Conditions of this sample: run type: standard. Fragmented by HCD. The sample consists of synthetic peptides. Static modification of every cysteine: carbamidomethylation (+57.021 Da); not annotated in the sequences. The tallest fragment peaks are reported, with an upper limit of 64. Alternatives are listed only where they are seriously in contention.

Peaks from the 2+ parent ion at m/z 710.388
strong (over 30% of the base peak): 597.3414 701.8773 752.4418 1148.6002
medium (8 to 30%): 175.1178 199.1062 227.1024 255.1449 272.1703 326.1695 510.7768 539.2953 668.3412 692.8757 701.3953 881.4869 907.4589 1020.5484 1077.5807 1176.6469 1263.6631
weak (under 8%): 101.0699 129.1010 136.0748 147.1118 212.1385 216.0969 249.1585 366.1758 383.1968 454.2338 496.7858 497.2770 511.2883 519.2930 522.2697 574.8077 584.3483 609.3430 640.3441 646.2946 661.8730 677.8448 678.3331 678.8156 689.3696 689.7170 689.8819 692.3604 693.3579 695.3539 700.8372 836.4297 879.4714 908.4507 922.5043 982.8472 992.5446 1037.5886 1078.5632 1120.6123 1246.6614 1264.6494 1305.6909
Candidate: PEVGREPAALQPR - 99%
Precursor neutral mass: 1418.761 Da | Order not shown by the fragments: P7-A8
Ions assigned: [(597.3414, "y11(2+)"), (701.8773, "prec-NH3(2+)"), (752.4418, "y7"), (1148.6002, "b11"), (255.1449, "y2-NH3"), (1020.5484, "b10"), (881.4869, "y8"), (227.1024, "b2"), (668.3412, "b6"), (1077.5807, "y10-NH3"), (701.3953, "prec-H2O(2+)"), (539.2953, "b5"), (907.4589, "b9"), (272.1703, "y2"), (175.1178, "y1"), (199.1062, "a2"), (1176.6469, "y11-NH3"), (510.7768, "b10(2+)"), (326.1695, "b3"), (1120.6123, "a11"), (640.3441, "a6"), (519.2930, "y9(2+)"), (879.4714, "a9"), (574.8077, "b11(2+)"), (454.2338, "b9(2+)"), (522.2697, "b5-NH3"), (661.8730, "y12(2+)"), (1305.6909, "y12-NH3"), (1037.5886, "y9"), (836.4297, "b8"), (383.1968, "b4"), (101.0699, "imm. Q"), (584.3483, "y5")]